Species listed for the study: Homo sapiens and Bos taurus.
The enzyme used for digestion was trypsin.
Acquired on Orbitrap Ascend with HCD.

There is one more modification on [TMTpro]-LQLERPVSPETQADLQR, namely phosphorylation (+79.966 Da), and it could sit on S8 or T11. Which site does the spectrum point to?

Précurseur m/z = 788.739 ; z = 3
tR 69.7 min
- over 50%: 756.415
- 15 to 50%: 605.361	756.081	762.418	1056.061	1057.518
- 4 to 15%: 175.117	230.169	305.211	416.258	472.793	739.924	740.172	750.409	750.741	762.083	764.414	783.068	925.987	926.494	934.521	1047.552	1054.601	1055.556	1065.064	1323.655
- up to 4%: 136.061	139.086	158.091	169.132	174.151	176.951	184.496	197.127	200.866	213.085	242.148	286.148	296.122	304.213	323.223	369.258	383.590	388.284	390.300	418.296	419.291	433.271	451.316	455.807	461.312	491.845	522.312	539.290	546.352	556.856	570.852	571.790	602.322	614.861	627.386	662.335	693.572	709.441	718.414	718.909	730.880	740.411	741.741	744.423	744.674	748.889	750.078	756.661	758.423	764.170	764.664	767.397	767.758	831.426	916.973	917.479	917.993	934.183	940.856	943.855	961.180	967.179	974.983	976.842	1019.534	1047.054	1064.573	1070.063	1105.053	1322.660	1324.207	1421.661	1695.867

S8 fits b(10)++ at 767.397, y(7) at 831.426 and y(9) at 1057.518; the alternative, T11, fails to. The site turns out to be S8: [TMTpro]-LQLERPVS[Phospho]PETQADLQR.

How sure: 99%
Marked peaks: 175.117: y(1) | 416.258: y(3) | 602.322: y(5) | 831.426: y(7) | 1057.518: y(9) | 418.296: b(1) | 546.352: b(2) | 472.793: b(5)++ | 570.852: b(7)++ | 767.397: b(10)++ | 974.983: b(14)++ | 158.091: y(1)-NH3 | 286.148: y(2)-NH3 | 1322.660: y(12)-H3PO4 | 605.361: b(8)-H3PO4++ | 718.414: b(10)-H3PO4++ | 925.987: b(14)-H3PO4++ | 390.300: a(1) | 756.081: precursor-H3PO4+++ | 783.068: precursor-NH3+++ | 305.211: tag ion | 756.415: precursor-H3PO4+++ isotope | 926.494: b(14)-H3PO4++ isotope | 1323.655: y(12)-H3PO4 isotope